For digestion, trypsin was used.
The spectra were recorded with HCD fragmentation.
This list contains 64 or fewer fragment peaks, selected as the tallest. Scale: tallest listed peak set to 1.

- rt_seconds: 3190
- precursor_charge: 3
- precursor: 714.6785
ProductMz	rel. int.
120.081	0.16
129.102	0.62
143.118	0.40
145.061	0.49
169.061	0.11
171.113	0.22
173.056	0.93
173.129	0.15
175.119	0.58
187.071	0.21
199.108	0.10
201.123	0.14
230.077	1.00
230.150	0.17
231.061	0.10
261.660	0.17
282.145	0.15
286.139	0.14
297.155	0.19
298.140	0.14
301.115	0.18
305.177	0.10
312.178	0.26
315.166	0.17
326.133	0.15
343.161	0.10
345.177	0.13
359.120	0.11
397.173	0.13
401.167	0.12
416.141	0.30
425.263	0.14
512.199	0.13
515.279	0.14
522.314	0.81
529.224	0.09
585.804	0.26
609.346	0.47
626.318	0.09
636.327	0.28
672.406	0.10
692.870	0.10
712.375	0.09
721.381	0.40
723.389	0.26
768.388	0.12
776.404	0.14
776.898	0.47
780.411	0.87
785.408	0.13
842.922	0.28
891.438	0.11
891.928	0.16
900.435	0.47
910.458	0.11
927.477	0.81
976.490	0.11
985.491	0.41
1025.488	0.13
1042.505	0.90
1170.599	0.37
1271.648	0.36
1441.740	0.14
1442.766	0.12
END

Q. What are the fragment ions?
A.
175.119: y1
312.178: y2
425.263: y3
522.314: y4
261.660: y4(2+)
609.346: y5
305.177: y5(2+)
723.389: y6
780.411: y7
927.477: y8
1042.505: y9
1170.599: y10
585.804: y10(2+)
1271.648: y11
636.327: y11(2+)
692.870: y12(2+)
1441.740: y13
721.381: y13(2+)
785.408: y14(2+)
842.922: y15(2+)
900.435: y16(2+)
985.491: y18(2+)
173.056: b1
230.077: b2
343.161: b3
910.458: y8-17
1025.488: y9-17
712.375: y13-18(2+)
776.404: y14-18(2+)
776.898: y14-17(2+)
891.438: y16-18(2+)
891.928: y16-17(2+)
976.490: y18-18(2+)
145.061: a1
315.166: a3
143.118: int. GL-28
171.113: int. GL
230.150: int. TK
231.061: int. DD
286.139: int. GLD
301.115: int. DQG
345.177: int. TKD
359.120: int. DDQ
401.167: int. GLDD
416.141: int. DDQG
120.081: F immonium

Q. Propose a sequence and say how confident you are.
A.
* (carb)-EGLDDQGLTKDFGNSPLHR (confidence 99%)

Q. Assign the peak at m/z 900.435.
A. Ion: y16(2+). m/z: 900.435. Corresponds to the last 16 residues (DDQGLTKDFGNSPLHR), charge 2+.

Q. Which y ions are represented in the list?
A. y1, y2, y3, y4, y5, y6, y7, y8, y9, y10, y11, y12, y13, y14, y15, y16 and y18.